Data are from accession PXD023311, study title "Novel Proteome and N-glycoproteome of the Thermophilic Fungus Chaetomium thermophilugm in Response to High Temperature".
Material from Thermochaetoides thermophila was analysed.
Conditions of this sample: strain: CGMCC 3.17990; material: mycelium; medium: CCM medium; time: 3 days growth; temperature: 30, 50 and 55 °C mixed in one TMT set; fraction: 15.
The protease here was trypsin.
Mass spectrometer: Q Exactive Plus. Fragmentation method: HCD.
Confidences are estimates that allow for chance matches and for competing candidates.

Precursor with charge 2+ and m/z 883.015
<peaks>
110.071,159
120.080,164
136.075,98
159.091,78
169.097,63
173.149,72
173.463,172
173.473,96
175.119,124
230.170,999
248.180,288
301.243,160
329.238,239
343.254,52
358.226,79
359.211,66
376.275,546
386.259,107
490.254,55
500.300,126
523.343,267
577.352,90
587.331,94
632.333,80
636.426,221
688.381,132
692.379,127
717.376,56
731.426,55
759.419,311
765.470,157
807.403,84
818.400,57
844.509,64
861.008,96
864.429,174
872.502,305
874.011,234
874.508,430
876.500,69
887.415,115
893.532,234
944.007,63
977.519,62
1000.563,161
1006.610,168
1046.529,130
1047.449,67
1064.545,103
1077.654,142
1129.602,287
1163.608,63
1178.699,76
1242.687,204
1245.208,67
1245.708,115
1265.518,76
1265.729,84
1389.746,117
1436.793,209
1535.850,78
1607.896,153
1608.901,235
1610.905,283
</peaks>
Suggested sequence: [+229.1629]-VGNSTAIQELFK[+229.1629]
Assignment confidence: 99%
PTMs: a TMT 6/10/11-plex tag on the N-terminus and a TMT 6/10/11-plex tag on K12 | Monoisotopic mass: 1764.0187 Da | Cleavages seen: 11 of 11 | Protein match: Tubulin beta chain (CTHT_0041050, G0SA54) | Taxon: Chaetomium thermophilum | Peptide ends: one end was not made by the enzyme | Order taken from the database: none
Annotated peaks:
376.275,y(1)+
523.343,y(2)+
636.426,y(3)+
765.470,y(4)+
893.532,y(5)+
1006.610,y(6)+
1077.654,y(7)+
1178.699,y(8)+
1265.729,y(9)+
1436.793,y(11)+
329.238,b(1)+
386.259,b(2)+
500.300,b(3)+
587.331,b(4)+
688.381,b(5)+
759.419,b(6)+
872.502,b(7)+
1000.563,b(8)+
1129.602,b(9)+
1242.687,b(10)+
1389.746,b(11)+
876.500,y(5)-NH3+
301.243,a(1)+
731.426,a(6)+
844.509,a(7)+
874.011,prec-H2O++
874.508,prec-NH3++
120.080,imm. F
230.170,whole tag